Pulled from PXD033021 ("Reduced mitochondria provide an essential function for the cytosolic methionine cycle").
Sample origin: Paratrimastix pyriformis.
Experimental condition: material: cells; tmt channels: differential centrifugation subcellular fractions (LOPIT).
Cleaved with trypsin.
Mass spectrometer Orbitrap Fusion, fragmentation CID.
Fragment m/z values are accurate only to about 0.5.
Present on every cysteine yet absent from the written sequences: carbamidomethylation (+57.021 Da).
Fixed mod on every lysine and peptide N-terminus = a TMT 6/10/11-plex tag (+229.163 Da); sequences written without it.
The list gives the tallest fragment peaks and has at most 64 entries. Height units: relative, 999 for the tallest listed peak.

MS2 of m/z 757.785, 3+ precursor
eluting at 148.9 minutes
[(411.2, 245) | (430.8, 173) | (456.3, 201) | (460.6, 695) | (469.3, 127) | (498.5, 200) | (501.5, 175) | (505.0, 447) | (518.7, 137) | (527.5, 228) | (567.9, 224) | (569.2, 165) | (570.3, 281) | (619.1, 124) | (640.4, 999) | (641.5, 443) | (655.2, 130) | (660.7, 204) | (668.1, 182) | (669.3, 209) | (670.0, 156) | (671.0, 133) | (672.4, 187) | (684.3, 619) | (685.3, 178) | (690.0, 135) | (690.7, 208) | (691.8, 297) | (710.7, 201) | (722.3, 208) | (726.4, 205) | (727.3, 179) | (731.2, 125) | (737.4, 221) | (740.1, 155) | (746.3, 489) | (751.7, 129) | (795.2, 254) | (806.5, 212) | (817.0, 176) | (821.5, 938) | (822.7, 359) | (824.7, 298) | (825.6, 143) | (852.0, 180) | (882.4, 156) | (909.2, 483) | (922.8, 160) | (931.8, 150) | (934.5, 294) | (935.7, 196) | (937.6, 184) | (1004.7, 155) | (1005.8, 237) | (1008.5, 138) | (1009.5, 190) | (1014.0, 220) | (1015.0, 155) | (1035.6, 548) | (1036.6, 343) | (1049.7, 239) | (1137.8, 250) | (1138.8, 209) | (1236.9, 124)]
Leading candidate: LALLPSLAEVTLHNNPLAR
Confidence: 0.99
Calculated mass: 2270.3313 Da
Matched intensity: 53%
Backbone bonds with an ion: 13 of 18
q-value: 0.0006
Source protein: Rab-GAP TBC domain-containing protein (PAPYR_7853, A0ABQ8UHL5)
Residues: 1636-1654
Precursor neutral mass: 2270.333 Da
Order not shown by the fragments: L1-L3, P16-R19
Assigned peaks: 640.4: b4, 821.5: y7, 684.3: y6, 1035.6: y9, 505.0: b8++, 641.5: b4 13C, 822.7: y7 13C, 1036.6: y9 13C, 824.7: b6, 934.5: y8, 570.3: y5, 1137.8: b9, 527.5: b3, 567.9: y10++, 737.4: b5, 806.5: b6-H2O, 1138.8: b9 13C, 456.3: y4, 935.7: y8 13C, 937.6: b7, 668.1: y12++, 685.3: y6 13C, 569.2: b9++, 825.6: b6 13C, 1008.5: b8, 518.7: y9++, 619.1: b10++, 1236.9: b10